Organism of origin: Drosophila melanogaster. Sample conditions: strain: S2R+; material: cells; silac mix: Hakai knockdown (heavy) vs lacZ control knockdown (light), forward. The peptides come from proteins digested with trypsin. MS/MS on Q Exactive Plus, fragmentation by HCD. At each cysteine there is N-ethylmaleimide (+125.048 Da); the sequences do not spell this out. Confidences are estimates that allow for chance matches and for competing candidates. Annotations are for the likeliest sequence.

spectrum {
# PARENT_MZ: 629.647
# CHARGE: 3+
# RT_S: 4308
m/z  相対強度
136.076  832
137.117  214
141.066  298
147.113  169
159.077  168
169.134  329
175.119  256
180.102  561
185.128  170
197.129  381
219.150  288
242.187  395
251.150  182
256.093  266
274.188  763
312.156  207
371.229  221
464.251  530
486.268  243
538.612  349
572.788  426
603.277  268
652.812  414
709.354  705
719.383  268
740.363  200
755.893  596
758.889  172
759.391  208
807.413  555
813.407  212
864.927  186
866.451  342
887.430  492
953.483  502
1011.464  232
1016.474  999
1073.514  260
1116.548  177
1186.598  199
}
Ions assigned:
ion	m/z
y1	175.12
y2	274.19
y4	486.27
y10++	603.28
y11++	652.81
y12++	709.35
y13++	758.89
y14++	807.41
y14+++	538.61
y15++	864.93
b2	159.08
b2-H2O	141.07
b3-H2O	256.09
internal DPV	312.16
y13++ 13C	759.39
Rank 1: GTDPVLVDDKDVM[Oxidation]PDVR 99%
Intensity explained: 36%; Backbone bonds with an ion: 9 of 16; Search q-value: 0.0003; Protein match: Glucose-6-phosphate isomerase (Pgi, P52029); Position in protein: 112-128; Observed mass: 1885.919 Da; Residues the ladder does not order: G1-T2, D8-M13, P14-D15